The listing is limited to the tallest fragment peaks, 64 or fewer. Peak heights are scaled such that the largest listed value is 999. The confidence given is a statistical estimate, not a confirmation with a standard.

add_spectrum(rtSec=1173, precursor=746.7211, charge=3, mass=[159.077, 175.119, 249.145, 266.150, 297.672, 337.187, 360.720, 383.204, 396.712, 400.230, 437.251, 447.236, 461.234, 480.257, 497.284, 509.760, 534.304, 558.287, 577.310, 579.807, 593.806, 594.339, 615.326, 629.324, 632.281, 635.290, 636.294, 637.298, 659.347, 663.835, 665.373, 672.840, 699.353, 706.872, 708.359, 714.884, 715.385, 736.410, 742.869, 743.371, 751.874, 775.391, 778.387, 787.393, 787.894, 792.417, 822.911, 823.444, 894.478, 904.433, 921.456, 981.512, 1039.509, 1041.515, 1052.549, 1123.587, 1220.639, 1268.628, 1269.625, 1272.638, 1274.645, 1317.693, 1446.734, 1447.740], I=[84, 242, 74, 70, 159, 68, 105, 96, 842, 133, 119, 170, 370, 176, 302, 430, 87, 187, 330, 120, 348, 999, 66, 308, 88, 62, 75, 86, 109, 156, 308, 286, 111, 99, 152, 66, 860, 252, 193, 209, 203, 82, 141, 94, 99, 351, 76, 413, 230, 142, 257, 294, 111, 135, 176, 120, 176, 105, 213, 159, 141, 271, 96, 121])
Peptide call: [+304.2071]-RSEDEPPAASASAAPPPQR [99%]
Calculated mass: 2237.1361 Da; Error: +2.4 ppm; Matched intensity: 78%; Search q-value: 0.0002; From protein: PRKC apoptosis WT1 regulator protein (PAWR, Q96IZ0); Position in protein: 107-125; Taxon: Homo sapiens; Order not shown by the fragments: R1-D4, P17-Q18
Annotated peaks: 175.12: y1 +R, 400.23: y3 +PQ, 497.28: y4 +P, 249.15: y4++, 594.34: y5 +P, 297.67: y5++, 665.37: y6 +A, 736.41: y7 +A, 823.44: y8 +S, 894.48: y9 +A, 981.51: y10 +S, 1052.55: y11 +A, 1123.59: y12 +A, 1220.64: y13 +P, 1317.69: y14 +P, 659.35: y14++, 1446.73: y15 +E, 792.42: b4, 396.71: b4++, 921.46: b5 +E, 461.23: b5++, 509.76: b6++ +P, 558.29: b7++ +P, 593.81: b8++ +A, 629.32: b9++ +A, 672.84: b10++ +S, 708.36: b11++ +A, 751.87: b12++ +S, 787.39: b13++ +A, 822.91: b14++ +A, 383.20: y3-NH3, 480.26: y4-NH3, 577.31: y5-NH3, 775.39: b4-NH3, 904.43: b5-NH3, 663.84: b10-H2O++, 699.35: b11-H2O++, 742.87: b12-H2O++, 778.39: b13-H2O++, 159.08: internal AS, 266.15: internal PPA, 337.19: internal PPAA, 743.37: b12-H2O++ isotope, 787.89: b13++ isotope, 1447.74: y15 isotope

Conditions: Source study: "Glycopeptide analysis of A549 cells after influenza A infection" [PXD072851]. Recorded for this sample: organism: Homo sapiens; influenza A virus; strain: A549; material: cells; fraction: F14. Protein cleavage by trypsin. Fragmented by HCD.